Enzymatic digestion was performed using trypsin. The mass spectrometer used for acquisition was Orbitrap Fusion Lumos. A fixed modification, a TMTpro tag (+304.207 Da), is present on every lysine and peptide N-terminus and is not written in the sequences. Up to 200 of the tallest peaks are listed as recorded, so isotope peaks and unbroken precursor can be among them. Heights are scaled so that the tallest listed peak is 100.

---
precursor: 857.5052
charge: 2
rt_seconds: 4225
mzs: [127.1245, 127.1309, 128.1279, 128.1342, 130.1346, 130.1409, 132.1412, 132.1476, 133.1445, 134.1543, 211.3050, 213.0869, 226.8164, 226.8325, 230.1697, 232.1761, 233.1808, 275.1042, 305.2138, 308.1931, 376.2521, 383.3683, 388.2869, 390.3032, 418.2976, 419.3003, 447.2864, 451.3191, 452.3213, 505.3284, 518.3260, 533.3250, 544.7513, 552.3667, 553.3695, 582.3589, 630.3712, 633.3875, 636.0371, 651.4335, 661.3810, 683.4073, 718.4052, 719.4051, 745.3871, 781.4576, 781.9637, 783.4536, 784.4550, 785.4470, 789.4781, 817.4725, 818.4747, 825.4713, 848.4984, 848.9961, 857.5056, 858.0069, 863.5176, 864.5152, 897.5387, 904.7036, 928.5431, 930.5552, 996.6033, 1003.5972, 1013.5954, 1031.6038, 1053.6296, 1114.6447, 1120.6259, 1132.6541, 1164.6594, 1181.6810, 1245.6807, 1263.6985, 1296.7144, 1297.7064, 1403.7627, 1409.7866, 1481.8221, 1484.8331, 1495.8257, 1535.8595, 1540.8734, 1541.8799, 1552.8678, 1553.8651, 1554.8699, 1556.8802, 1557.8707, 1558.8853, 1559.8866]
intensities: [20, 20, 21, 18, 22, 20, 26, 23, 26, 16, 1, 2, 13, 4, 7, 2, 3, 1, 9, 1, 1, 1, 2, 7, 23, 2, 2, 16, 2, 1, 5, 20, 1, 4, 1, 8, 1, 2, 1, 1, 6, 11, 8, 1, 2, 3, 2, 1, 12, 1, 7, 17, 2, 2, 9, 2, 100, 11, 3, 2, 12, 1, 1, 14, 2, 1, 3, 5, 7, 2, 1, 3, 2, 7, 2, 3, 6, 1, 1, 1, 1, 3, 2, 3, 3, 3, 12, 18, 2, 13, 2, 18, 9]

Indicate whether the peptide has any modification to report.
Modifications to report: none.

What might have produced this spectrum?
1) IDQGVLTTMK (0.99)

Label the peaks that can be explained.
451.3191 y1; 582.3589 y2; 683.4073 y3; 784.4550 y4; 897.5387 y5; 996.6033 y6; 1053.6296 y7; 1181.6810 y8; 1296.7144 y9; 418.2976 b1; 533.3250 b2; 661.3810 b3; 718.4052 b4; 817.4725 b5; 930.5552 b6; 1031.6038 b7; 1132.6541 b8; 1263.6985 b9; 1164.6594 y8-NH3; 1013.5954 b7-H2O; 1114.6447 b8-H2O; 1245.6807 b9-H2O; 390.3032 a1; 505.3284 a2; 633.3875 a3; 789.4781 a5; 848.4984 parent-H2O++; 857.5056 parent++; 305.2138 tag ion; 127.1245 tag reporter; 127.1309 tag reporter; 128.1279 tag reporter; 128.1342 tag reporter; 130.1346 tag reporter; 130.1409 tag reporter; 132.1412 tag reporter; 132.1476 tag reporter; 133.1445 tag reporter; 134.1543 tag reporter; 419.3003 b1 iso1; 452.3213 y1 iso1; 719.4051 b4 iso1; 818.4747 b5 iso1; 848.9961 parent-H2O++ iso1; 858.0069 parent++ iso1; 1297.7064 y9 iso1

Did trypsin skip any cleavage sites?
Zero missed sites.

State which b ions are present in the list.
b1, b2, b3, b4, b5, b6, b7, b8 and b9.